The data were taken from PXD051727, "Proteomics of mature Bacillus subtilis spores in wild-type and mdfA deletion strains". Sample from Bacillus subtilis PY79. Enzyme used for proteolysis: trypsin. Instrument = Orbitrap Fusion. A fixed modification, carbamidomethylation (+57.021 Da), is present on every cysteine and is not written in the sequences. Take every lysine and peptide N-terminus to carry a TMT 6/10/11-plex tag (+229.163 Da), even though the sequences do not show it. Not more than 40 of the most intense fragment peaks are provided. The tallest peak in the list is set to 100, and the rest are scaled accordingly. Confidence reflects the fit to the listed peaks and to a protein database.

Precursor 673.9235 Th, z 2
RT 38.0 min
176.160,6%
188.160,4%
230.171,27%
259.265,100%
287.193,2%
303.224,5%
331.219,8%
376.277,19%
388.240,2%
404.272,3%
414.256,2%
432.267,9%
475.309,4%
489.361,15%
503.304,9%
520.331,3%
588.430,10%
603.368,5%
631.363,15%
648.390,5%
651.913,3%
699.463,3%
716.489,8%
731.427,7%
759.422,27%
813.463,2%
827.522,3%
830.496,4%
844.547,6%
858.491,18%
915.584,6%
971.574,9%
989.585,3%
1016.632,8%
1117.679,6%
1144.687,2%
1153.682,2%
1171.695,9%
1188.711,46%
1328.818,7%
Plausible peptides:
1. TTAQQVLK	confident
Chemical formula: C54[13C]8H109N13[15N]2O17
Calculated monoisotopic mass: 1345.8335 Da
Precursor mass error: -0.8 ppm
Bonds covered: 7 of 7
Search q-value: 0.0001
Organism: Bacillus subtilis
Interpreted peaks: 376.277 y_1 +K | 489.361 y_2 +L | 588.430 y_3 +V | 716.489 y_4 +Q | 844.547 y_5 +Q | 915.584 y_6 +A | 1016.632 y_7 +T | 331.219 b_1 +T | 432.267 b_2 +T | 503.304 b_3 +A | 631.363 b_4 +Q | 759.422 b_5 +Q | 858.491 b_6 +V | 971.574 b_7 +L | 699.463 y_4-NH3 | 827.522 y_5-NH3 | 414.256 b_2-H2O | 303.224 a_1 | 404.272 a_2 | 475.309 a_3 | 603.368 a_4 | 731.427 a_5 | 830.496 a_6 | 230.171 intact tag